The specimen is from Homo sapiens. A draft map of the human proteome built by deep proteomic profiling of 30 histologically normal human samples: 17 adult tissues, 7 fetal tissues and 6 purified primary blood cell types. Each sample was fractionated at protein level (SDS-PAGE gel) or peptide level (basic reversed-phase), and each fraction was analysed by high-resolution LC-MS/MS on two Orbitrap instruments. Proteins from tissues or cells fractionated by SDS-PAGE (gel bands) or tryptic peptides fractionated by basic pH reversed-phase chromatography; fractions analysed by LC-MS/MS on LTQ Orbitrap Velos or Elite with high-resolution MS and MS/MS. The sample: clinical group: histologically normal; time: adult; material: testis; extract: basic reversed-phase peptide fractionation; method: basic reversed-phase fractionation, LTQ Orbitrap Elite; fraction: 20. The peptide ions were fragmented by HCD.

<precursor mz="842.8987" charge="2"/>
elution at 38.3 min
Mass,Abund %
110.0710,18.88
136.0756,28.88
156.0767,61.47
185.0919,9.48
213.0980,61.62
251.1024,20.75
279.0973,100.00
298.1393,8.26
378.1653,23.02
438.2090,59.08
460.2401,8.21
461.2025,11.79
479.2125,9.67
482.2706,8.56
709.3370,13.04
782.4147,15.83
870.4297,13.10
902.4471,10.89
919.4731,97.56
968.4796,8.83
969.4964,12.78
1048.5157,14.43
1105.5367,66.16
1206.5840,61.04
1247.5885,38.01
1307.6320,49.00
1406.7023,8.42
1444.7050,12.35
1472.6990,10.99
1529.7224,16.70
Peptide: YDVTTGEPIRDPQGH
Reliability: near certain, 99%
Elemental formula: C72H109N21O26
Error: -1.4 ppm
Backbone bonds with an ion: 10 of 14
Observed mass: 1683.783 Da
Order not shown by the fragments: Y1-D2, P8-I9, R10-D11, P12-Q13
What each peak is:
y1 156.0767
y2 213.0980
y4 438.2090
y6 709.3370
y8 919.4731
y8++ 460.2401
y9 1048.5157
y10 1105.5367
y11 1206.5840
y12 1307.6320
y13 1406.7023
b2 279.0973
b3 378.1653
b4 479.2125
b11 1247.5885
b13 1472.6990
b14 1529.7224
y8-NH3 902.4471
b4-H2O 461.2025
a2 251.1024
a13 1444.7050
internal PIRD 482.2706
H immonium 110.0710
Y immonium 136.0756